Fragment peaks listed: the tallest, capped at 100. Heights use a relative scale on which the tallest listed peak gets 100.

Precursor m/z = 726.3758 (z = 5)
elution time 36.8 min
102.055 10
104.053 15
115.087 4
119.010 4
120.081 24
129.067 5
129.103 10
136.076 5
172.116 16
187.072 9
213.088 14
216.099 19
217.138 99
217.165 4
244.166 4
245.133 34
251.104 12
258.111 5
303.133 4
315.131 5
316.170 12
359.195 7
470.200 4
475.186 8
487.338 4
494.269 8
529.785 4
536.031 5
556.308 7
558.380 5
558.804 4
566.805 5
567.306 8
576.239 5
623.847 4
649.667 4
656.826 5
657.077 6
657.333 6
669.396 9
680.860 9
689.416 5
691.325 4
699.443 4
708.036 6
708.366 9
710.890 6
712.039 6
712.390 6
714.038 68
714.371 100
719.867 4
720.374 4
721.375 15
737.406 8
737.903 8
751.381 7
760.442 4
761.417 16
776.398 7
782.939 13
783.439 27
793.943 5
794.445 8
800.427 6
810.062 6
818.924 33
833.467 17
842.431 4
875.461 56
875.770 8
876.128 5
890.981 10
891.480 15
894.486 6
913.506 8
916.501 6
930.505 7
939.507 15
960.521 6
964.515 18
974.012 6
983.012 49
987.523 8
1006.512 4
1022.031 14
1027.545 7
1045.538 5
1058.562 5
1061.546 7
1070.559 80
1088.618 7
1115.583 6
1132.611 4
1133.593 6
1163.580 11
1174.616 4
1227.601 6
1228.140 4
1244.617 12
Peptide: MIAAGEKVINFGAGEPDFDTPEHIKEAAMAAIRK - confident, 99%
Elemental formula: C160H255N43O49S2
Monoisotopic mass: 3626.8225 Da
Cleavages seen: 19 of 33
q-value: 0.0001
Observed mass: 3626.843 Da
Stretches of unproven order: M1-I2, A4-V8, G12-A13, G14-E15, P21-I24, E26-A27, A31-K34
Ions assigned: imm(E) = 102.055 | imm(M) = 104.053 | imm(F) = 120.081 | y1-H2O = 129.103 | a2 = 217.138 | b2 = 245.133 | internal AGE = 258.111 | internal GAGE = 315.131 | b3 = 316.170 | internal PDFD = 475.186 | y4 = 487.338 | y5 = 558.380 | y6 = 689.416 | y19³⁺ = 714.038 | y19³⁺ 13C = 714.371 | y7 = 760.442 | y14²⁺ = 782.939 | b8 = 800.427 | y15²⁺ = 833.467 | y16²⁺ = 890.981 | y16²⁺ 13C = 891.480 | b9 = 913.506 | y9 = 960.521 | y17²⁺ = 964.515 | y18²⁺ = 1022.031 | b10 = 1027.545 | y19-H2O²⁺ = 1061.546 | y19²⁺ = 1070.559 | y10 = 1088.618 | y21²⁺ = 1163.580 | b11 = 1174.616 | y23²⁺ = 1227.601

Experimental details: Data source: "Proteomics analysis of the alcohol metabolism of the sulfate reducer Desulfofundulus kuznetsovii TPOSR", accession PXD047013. Sample from Desulfofundulus sp. TPOSR. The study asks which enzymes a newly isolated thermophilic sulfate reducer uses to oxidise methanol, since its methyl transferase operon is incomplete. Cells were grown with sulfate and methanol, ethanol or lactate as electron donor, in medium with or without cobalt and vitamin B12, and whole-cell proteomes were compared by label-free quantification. Conditions of this sample: strain: TPOSR (DSM 110707); genome: GCF_011393055.1; material: cells; treatment: lactate (20 mM) as electron donor; time: mid-exponential phase. The proteins underwent trypsin digestion. Fragmentation by HCD; spectra measured on Orbitrap Exploris 480.